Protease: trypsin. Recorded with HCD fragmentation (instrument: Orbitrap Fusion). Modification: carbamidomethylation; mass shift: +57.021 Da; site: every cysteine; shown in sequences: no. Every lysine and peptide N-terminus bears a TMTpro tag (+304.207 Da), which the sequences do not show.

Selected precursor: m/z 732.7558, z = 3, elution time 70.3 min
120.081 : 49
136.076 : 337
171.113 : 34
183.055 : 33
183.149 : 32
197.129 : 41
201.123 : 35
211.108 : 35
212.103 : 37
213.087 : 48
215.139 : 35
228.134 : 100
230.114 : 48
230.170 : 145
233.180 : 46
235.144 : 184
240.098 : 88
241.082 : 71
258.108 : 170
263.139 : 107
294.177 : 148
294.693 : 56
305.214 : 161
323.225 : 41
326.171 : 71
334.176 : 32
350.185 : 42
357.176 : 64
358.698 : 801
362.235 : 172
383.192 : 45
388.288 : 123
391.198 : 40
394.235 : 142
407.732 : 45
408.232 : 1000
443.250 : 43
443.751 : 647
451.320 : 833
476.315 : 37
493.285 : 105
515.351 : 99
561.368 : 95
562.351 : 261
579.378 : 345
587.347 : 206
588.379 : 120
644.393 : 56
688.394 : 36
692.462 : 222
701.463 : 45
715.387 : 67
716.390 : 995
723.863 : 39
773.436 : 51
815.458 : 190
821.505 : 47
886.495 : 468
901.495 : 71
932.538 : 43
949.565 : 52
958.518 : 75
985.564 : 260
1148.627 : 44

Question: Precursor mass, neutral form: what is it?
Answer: 2195.246 Da, obtained as 3 × (m/z − 1.00728).

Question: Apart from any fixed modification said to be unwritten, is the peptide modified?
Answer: Modifications to report: none.

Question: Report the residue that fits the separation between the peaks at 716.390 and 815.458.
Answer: Gap of 99.068 observed, consistent with residue mass 99.068 for valine (V).

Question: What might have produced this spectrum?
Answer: GPQEVAVYVQEIQK
Conf.: almost certain
Runners-up: none found

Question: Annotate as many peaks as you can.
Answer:
- 136.076: imm Y
- 171.113: internal-VA
- 228.134: internal-VQ
- 230.114: internal-QE-CO
- 235.144: internal-VY-CO
- 240.098: internal-QE-H2O
- 258.108: internal-QE
- 263.139: internal-VY
- 305.214: cleaved tag
- 334.176: internal-AVY
- 357.176: internal-QEV
- 362.235: b(1)
- 391.198: internal-YVQ
- 451.320: y(1)
- 561.368: y(2)-H2O
- 562.351: y(2)-NH3
- 579.378: y(2)
- 587.347: b(3)
- 688.394: a(4)
- 692.462: y(3)
- 716.390: b(4)
- 815.458: b(5)
- 821.505: y(4)
- 886.495: b(6)
- 932.538: y(5)-NH3
- 949.565: y(5)
- 985.564: b(7)
- 1148.627: b(8)

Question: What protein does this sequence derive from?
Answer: Early endosome antigen 1 (Eea1, A0A8I6AIN6), residues 426 to 439.

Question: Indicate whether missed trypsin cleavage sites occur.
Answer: None were missed.

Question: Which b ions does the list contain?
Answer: b1, b3, b4, b5, b6, b7 and b8.